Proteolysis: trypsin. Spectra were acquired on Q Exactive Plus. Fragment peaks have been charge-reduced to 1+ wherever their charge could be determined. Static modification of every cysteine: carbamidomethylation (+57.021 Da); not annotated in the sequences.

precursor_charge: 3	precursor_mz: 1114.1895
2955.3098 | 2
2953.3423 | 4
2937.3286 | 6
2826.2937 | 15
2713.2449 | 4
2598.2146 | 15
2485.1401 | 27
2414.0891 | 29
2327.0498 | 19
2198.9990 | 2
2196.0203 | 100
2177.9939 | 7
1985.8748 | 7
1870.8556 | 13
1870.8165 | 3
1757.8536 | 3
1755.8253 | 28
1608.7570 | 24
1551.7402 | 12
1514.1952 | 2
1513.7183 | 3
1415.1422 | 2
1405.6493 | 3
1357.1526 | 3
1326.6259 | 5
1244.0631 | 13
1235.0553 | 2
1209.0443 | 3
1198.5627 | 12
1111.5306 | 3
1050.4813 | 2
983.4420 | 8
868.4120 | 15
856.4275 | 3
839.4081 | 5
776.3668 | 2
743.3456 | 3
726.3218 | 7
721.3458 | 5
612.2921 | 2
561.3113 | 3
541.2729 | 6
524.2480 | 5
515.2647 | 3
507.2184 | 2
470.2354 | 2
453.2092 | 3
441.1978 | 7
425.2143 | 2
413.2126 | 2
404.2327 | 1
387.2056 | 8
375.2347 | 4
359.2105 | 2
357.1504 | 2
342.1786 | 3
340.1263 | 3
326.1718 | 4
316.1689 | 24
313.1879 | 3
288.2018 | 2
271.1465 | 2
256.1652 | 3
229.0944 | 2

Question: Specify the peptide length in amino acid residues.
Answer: 29 amino acid residues.

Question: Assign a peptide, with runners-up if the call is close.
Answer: MALAQNNLASMPLDDFGPQQSKDFCWSLR (0.99)

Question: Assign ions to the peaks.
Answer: 288.2018 y2 | 375.2347 y3 | 561.3113 y4 | 721.3458 y5 | 868.4120 y6 | 983.4420 y7 | 1111.5306 y8 | 1198.5627 y9 | 1326.6259 y10 | 1551.7402 y12 | 776.3668 y12++ | 1608.7570 y13 | 1755.8253 y14 | 1870.8556 y15 | 1985.8748 y16 | 2196.0203 y18 | 2327.0498 y19 | 2414.0891 y20 | 2485.1401 y21 | 2598.2146 y22 | 2826.2937 y24 | 316.1689 b3 | 387.2056 b4 | 515.2647 b5 | 743.3456 b7 | 856.4275 b8 | 2177.9939 y18-H2O | 2937.3286 y25-NH3 | 726.3218 b7-NH3 | 839.4081 b8-NH3 | 359.2105 a4 | 229.0944 internal NN | 256.1652 internal ALA | 313.1879 internal LAQ | 326.1718 internal PLD | 342.1786 internal NNL | 357.1504 internal QNN | 413.2126 internal NNLA | 441.1978 internal PLDD | 470.2354 internal QNNL

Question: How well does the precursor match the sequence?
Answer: Error -0.2 ppm vs. calculated m/z 1114.1898.

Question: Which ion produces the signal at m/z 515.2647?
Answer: m/z 515.2647 is labelled b5, which refers to the first 5 residues (MALAQ), charge 1+.